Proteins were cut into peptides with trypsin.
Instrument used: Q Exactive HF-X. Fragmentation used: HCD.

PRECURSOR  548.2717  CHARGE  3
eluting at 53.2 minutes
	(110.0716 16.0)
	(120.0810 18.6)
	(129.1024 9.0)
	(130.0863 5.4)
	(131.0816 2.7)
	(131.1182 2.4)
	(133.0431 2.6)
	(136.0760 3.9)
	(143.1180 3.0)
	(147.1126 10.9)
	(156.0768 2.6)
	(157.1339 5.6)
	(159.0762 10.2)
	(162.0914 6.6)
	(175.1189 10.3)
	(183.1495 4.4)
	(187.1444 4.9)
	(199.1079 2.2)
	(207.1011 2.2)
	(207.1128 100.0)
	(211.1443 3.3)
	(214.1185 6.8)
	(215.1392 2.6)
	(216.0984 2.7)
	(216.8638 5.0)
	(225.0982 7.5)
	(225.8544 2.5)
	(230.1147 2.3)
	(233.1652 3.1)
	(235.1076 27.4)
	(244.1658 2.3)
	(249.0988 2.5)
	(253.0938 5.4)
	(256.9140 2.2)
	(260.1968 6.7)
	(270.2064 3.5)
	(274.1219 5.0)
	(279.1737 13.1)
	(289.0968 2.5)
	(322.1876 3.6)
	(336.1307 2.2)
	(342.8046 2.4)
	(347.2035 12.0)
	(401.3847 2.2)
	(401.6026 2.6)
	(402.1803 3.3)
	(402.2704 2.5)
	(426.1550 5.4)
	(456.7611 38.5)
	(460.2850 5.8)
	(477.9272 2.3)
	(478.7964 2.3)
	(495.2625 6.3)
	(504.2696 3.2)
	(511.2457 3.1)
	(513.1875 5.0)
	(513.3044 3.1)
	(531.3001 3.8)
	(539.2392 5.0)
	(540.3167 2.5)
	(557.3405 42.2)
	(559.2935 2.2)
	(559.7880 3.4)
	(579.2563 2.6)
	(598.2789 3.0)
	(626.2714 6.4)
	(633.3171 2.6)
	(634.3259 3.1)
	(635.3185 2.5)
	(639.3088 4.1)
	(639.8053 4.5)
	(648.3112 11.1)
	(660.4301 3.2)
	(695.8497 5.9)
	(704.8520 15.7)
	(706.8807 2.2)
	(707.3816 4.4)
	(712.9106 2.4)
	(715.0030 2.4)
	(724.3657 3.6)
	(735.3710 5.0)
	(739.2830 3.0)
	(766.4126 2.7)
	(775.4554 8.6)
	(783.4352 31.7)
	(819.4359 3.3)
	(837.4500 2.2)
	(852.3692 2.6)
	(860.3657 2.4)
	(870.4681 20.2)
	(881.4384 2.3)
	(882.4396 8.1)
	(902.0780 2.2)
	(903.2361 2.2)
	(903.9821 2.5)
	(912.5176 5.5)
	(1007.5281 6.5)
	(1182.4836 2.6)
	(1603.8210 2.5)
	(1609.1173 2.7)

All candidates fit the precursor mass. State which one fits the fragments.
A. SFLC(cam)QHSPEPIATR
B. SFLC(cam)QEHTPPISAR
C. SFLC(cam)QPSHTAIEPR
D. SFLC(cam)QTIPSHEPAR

The answer is A, SFLC(cam)QHSPEPIATR. In terms of matched b and y ions, the counts are 13 for A, 6 for B, 6 for C and 6 for D.

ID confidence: confident
Fragment annotation: imm. H 110.0716, imm. F 120.0810, imm. C(cam) 133.0431, y1 175.1189, internal-PI-CO 183.1495, a2 207.1128, internal-PI 211.1443, internal-HS 225.0982, b2 235.1076, internal-LC(cam) 274.1219, y5++ 279.1737, internal-C(cam)Q 289.0968, y3 347.2035, internal-LC(cam)Q 402.1803, internal-C(cam)QH 426.1550, y4 460.2850, y9-H2O++ 495.2625, y9++ 504.2696, internal-C(cam)QHS 513.1875, internal-LC(cam)QH 539.2392, y5-NH3 540.3167, y5 557.3405, y10-H2O++ 559.2935, y10-NH3++ 559.7880, y11-H2O++ 639.3088, b11-H2O++ 639.8053, y11++ 648.3112, y12-H2O++ 695.8497, y12++ 704.8520, y7-NH3 766.4126, y7 783.4352, b7 860.3657, y8 870.4681, y9 1007.5281
Another precursor seems to contribute: ALHDSLSIIK, charge 2, m/z 548.82; its peaks: y1 147.1126, y2 260.1968, b3 322.1876, y6 660.4301, b7 724.3657, y7 775.4554, b8 837.4500, y8 912.5176